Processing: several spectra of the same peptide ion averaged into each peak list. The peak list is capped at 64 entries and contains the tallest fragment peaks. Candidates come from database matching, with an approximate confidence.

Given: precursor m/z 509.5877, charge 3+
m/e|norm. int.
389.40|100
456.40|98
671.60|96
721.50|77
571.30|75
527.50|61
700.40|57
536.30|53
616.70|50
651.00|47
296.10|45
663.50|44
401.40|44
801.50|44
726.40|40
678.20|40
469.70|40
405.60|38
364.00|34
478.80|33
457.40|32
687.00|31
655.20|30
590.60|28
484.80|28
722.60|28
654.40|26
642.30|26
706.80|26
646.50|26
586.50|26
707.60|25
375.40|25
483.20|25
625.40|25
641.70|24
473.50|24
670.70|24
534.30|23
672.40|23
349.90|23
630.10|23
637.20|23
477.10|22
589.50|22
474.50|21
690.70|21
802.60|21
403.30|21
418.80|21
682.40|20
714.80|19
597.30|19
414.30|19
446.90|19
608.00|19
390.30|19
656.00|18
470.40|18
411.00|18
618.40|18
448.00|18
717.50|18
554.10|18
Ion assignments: 456.40 -> y4, 571.30 -> y5 +D, 700.40 -> y6 +E, 801.50 -> y7 +T, 401.40 -> y7^2, 687.00 -> y12^2, 597.30 -> b6, 726.40 -> b7 +E, 364.00 -> b7^2, 414.30 -> b8^2 +T, 478.80 -> b9^2 +E, 536.30 -> b10^2 +D, 457.40 -> y4 isotope, 802.60 -> y7 isotope
What it could be:
1) GPAHSFETEDPVLK [99%]
Mods: none; Formula: C68H103N17O23; Explained intensity: 28%; Backbone bonds with an ion: 6 of 13; Protein match: Factor arrest protein 11 (far11, O13665); Position in protein: 430-443

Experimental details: The sample derives from Schizosaccharomyces pombe. Fragmentation: CID. Fragment tolerance: 0.5 m/z.